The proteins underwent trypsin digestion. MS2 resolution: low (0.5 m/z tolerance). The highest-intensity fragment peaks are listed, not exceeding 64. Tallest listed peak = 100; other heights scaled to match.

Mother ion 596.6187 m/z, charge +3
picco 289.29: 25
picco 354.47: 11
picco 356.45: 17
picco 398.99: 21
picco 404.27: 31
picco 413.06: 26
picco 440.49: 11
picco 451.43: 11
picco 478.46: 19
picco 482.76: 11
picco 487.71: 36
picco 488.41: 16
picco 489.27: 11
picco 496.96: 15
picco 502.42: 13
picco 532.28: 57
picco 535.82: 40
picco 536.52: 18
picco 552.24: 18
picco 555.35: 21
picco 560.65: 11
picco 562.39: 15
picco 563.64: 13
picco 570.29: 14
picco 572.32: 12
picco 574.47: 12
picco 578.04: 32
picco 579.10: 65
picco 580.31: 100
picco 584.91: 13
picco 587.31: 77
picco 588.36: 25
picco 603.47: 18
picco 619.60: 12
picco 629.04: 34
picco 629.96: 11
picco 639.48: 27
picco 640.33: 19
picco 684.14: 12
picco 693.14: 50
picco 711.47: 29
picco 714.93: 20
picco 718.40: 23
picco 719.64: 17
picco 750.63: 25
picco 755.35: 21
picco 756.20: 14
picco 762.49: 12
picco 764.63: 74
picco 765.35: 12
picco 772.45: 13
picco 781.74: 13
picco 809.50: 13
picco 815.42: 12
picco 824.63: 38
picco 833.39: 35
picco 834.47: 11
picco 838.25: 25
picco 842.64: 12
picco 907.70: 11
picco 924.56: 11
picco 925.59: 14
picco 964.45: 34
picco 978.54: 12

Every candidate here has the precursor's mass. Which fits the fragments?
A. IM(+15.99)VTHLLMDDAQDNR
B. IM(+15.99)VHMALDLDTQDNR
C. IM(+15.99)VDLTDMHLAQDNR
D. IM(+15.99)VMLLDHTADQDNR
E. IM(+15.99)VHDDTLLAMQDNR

A: IM(+15.99)VTHLLMDDAQDNR. The counts of b and y ions that match are 20 for A, 13 for B, 12 for C, 13 for D and 12 for E.

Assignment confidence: 0.99
Fragment matches:
* 289.29 = y(2)
* 356.45 = b(6)++
* 404.27 = y(3)
* 413.06 = b(7)++
* 478.46 = b(8)++
* 482.76 = y(8)++
* 532.28 = y(4)
* 535.82 = b(9)++
* 603.47 = y(5)
* 629.04 = b(11)++
* 693.14 = b(12)++
* 711.47 = b(6)
* 714.93 = y(12)++
* 718.40 = y(6)
* 750.63 = b(13)++
* 764.63 = y(13)++
* 824.63 = b(7)
* 833.39 = y(7)
* 834.47 = y(7) isotope
* 838.25 = y(14)++
* 964.45 = y(8)